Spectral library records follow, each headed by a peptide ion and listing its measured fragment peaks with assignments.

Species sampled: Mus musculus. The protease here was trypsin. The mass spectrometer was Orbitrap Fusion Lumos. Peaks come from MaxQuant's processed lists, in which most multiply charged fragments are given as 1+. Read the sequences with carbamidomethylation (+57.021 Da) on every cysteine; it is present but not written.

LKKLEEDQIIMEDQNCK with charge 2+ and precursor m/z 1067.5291
129.1021 2 y1-H2O
242.1858 1 b2
307.1426 1 y2
370.2793 1 b3
421.1849 1 y3
483.3639 1 b4
549.2427 3 y4
612.4056 1 b5
664.2706 2 y5
741.4481 1 b6
793.3123 3 y6
856.4757 3 b7
924.3529 7 y7
984.5340 2 b8
1037.4354 7 y8
1097.6154 5 b9
1150.5197 2 y9
1210.6992 5 b10
1261.5551 1 y10-NH3
1278.5784 3 y10
1341.7435 2 b11
1393.6049 3 y11
1470.7816 2 b12
1522.6461 3 y12
1585.8105 3 b13
1651.6903 4 y13
1713.8698 1 b14
1764.7706 5 y14
1892.8665 11 y15
2020.9636 2 y16
2116.0266 13
2134.0449 100 p
Reliability: 0.99